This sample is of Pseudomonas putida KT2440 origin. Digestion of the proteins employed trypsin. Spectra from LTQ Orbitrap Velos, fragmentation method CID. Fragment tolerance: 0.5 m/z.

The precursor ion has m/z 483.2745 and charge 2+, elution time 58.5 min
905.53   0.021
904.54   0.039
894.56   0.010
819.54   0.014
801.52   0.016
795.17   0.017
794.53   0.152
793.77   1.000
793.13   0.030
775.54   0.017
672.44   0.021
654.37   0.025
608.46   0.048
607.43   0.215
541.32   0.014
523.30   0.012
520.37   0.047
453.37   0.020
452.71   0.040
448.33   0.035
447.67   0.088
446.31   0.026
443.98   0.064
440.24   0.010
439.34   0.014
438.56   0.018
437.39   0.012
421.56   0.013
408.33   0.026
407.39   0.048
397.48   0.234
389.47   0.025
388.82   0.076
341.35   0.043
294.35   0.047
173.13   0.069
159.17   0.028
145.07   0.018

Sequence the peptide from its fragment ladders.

Neutral precursor mass: 964.534 Da, from m/z 483.2745 at charge 2+.

y series, C-terminal end first, starting from the mass of water plus a proton (19.018):
y2 294.35: +275.33 = possibly C(+57.02) + D, or F + K/Q, or K/Q + M(+15.99) (order not shown)
y3 407.39: +113.04 = L/I
y4 520.37: +112.98 = L/I
y5 607.43: +87.06 = S
y6 793.77: +186.34 = W
Final y -> MH+: 171.77 = possibly A + T, or D + G (order not shown)

b fragments, read from the N-terminus, starting with one proton (1.007):
b2 173.13: +172.12 = possibly A + T, or D + G (order not shown)
b4 446.31: +273.18 = possibly C(+57.02) + L/I, or S + W (order not shown)
b6 672.44: +226.13 = possibly E + P, or L/I + L/I (order not shown)
b7 819.54: +147.10 = F
From the final b ion to the full peptide (MH+, water subtracted): 127.99 = K/Q

Partial sequence: [172.12]WSLLF(K/Q). L is written for L/I.

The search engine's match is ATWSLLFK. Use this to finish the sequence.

- AT: calculated 172.085, observed 172.12
Its calculated mass is 964.538 Da, and the precursor gives 964.534.

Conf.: almost certain, 99%
Peak annotations:
294.35,y2
407.39,y3
520.37,y4
607.43,y5
793.77,y6
397.48,y6^2
447.67,y7^2
173.13,b2
446.31,b4
672.44,b6
819.54,b7
341.35,b3-18
654.37,b6-18
159.17,immonium W
608.46,y5 13C